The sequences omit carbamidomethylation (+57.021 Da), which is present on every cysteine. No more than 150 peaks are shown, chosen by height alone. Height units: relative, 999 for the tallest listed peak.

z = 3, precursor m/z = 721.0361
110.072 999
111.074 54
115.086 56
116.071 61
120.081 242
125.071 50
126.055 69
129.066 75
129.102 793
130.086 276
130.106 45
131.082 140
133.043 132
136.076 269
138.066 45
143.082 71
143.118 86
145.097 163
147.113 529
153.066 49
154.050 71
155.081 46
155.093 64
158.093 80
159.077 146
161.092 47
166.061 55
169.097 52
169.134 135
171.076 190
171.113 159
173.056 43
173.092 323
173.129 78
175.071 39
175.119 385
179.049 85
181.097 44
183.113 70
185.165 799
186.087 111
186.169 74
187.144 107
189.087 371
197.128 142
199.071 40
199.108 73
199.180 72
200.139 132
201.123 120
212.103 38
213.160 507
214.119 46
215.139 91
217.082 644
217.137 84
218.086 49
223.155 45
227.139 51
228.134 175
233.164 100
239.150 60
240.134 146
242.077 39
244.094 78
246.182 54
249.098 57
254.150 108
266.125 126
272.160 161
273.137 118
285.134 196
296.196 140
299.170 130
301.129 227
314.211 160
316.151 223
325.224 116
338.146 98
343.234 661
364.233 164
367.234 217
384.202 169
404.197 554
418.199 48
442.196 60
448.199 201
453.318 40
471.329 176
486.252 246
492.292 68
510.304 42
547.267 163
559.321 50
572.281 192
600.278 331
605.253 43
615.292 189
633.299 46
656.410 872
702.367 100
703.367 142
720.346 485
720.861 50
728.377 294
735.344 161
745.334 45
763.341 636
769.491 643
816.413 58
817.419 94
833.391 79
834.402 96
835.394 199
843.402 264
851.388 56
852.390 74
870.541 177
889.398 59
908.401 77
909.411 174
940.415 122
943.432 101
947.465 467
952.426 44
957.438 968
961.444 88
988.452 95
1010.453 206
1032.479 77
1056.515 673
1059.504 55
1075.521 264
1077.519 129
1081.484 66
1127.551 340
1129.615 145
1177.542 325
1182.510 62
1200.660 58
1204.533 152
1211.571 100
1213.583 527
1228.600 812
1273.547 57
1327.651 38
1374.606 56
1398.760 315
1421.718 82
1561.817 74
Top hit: SEVFHYPTAGDSTLGQKPVK
Posterior probability: 0.99
PTMs: none | Chemical formula: C97H149N25O31 | Calculated monoisotopic mass: 2160.0851 Da | Precursor mass error: +0.6 ppm | Bonds covered: 14 of 19
Explained peaks: 110.072: imm H; 656.410: y(6); 129.102: y(1)-H2O; 343.234: y(3); 217.082: b(2); 769.491: y(7); 763.341: b(6); 147.113: y(1); 189.087: a(2); 600.278: b(5); 1398.760: y(14); 130.086: y(1)-NH3; 136.076: imm Y; 120.081: imm F; 316.151: b(3); 448.199: internal FHY; 572.281: a(5); 870.541: y(8); 471.329: y(4); 384.202: internal VFH; 547.267: internal VFHY; 272.160: internal TLG; 735.344: a(6); 1204.533: b(11); 1129.615: y(11); 299.170: internal LGQ; 325.224: y(3)-H2O; 254.150: internal TLG-H2O; 943.432: b(8)-H2O; 961.444: b(8); 244.094: internal AGD; 1032.479: b(9); 1561.817: y(15); 442.196: internal PTAGD; 1200.660: y(12); 1273.547: b(12)-H2O; 1374.606: b(13)-H2O; 111.074: imm H isotope; 246.182: y(2); 218.086: b(2) isotope; 130.106: y(1)-H2O isotope; 745.334: b(6)-H2O; 453.318: y(4)-H2O; 199.071: b(2)-H2O

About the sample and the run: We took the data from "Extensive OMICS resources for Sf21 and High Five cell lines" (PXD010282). The study's record names Spodoptera frugiperda and Trichoplusia ni. Sample details: strain: Sf21; material: cells; extract: tryptic peptides, high pH reversed-phase prefractionated; method: MaxQuant Andromeda peak list, HCD FTMS. Enzyme: trypsin. Multiply charged fragments may be listed at their singly charged m/z, since the data were charge-deconvoluted.